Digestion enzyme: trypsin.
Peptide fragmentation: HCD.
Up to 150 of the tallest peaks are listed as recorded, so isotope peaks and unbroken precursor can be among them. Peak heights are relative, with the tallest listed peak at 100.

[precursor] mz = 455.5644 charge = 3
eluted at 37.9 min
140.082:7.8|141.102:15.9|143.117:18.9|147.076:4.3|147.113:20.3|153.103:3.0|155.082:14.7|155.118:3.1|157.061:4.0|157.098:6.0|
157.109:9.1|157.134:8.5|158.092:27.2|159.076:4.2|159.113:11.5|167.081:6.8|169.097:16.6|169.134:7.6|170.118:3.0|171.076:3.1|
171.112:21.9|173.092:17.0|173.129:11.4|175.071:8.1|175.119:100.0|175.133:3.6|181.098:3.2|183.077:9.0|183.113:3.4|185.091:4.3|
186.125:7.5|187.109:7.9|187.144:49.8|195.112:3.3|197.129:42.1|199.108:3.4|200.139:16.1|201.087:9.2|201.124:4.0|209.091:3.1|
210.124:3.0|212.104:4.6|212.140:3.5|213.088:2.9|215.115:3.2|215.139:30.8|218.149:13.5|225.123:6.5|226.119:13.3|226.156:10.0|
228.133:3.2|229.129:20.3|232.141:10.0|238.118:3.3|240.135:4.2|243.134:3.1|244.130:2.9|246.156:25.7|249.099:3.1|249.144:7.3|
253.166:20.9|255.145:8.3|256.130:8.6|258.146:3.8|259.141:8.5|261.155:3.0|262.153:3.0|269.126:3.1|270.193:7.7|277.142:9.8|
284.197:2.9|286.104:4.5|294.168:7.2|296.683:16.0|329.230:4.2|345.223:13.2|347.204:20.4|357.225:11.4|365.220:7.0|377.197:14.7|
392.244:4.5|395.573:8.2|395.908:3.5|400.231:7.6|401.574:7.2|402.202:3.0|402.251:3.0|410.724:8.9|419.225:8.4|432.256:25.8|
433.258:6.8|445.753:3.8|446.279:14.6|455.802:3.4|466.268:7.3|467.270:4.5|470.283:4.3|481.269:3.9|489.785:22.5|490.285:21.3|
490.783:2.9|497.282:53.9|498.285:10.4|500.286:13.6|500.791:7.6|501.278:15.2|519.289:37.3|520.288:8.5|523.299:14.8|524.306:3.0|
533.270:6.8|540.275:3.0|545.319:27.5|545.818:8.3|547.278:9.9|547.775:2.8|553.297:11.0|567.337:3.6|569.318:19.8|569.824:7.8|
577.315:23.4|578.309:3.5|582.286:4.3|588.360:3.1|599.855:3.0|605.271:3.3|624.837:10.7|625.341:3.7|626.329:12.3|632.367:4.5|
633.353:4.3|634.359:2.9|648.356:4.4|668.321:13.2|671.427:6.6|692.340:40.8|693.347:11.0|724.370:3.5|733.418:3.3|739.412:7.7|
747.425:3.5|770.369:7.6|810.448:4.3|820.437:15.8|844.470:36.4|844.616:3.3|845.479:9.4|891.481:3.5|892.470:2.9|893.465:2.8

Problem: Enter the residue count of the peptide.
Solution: Number of residues: 13.

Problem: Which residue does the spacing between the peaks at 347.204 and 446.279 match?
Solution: The spacing of 99.075 matches valine (V), whose residue mass is 99.068.

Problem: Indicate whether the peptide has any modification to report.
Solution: No, none to report.

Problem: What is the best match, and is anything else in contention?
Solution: EAVSSAKDMVATR (99%)

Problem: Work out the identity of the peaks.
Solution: 175.12 (y_1) | 692.34 (y_6) | 158.09 (y_1-NH3) | 577.32 (y_5) | 347.20 (y_3) | 173.09 (a_2) | 820.44 (y_7) | 446.28 (y_4) | 693.35 (y_6 13C) | 201.09 (b_2) | 157.11 (y_1-H2O) | 183.08 (b_2-H2O) | 410.72 (y_7(2+)) | 259.14 (y_2-NH3) | 770.37 (b_8-H2O) | 533.27 (y_10(2+)) | 240.14 (internal AVS-H2O) | 258.15 (internal AVS) | 891.48 (y_8) | 402.20 (y_7-NH3(2+))

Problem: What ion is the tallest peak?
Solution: m/z 175.119 is identified as y_1, representing the last residue (R), charge 1+.

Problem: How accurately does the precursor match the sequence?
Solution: With a calculated m/z of 455.5661, the error comes to -3.8 ppm.

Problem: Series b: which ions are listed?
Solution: b2.

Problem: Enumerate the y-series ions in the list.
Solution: y1, y3, y4, y5, y6, y7, y8 and y10.